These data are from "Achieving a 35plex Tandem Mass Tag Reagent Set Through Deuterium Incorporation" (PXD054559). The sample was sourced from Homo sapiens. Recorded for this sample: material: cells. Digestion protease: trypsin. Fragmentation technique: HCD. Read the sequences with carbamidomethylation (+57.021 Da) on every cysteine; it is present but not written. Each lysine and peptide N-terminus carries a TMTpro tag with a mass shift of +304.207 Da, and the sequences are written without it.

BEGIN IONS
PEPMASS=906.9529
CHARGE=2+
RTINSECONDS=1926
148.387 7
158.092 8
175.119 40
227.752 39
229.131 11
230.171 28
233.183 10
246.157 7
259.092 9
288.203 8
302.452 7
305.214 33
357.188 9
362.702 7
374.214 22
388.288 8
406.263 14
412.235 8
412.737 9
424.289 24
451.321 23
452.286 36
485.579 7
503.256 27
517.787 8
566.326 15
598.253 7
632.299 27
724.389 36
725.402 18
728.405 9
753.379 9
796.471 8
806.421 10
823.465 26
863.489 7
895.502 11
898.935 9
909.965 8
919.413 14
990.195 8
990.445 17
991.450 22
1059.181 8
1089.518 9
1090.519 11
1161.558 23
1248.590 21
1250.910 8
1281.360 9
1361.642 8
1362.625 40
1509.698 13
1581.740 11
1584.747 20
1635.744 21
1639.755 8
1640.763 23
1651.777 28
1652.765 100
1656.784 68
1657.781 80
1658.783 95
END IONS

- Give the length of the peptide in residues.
  Peptide length = 14 residues.

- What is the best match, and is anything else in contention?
  FNSAVASAEEEQAR
Probability: 0.99

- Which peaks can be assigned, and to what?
  175.12: y(1) | 452.29: b(1) | 724.39: b(4) | 305.21: whole tag | 632.30: y(5) | 503.26: y(4) | 823.47: b(5) | 424.29: a(1) | 374.21: y(3) | 990.45: y(9) | 566.33: b(2) | 919.41: y(8) | 229.13: y(2)-NH3 | 1090.52: y(10) 13C | 1089.52: y(10) | 357.19: y(3)-NH3 | 1361.64: y(13) | 158.09: y(1)-NH3 | 246.16: y(2)

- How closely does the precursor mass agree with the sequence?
  The mass error is -3.4 ppm, as the calculated m/z is 906.9560.

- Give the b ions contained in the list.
  b1, b2, b4 and b5.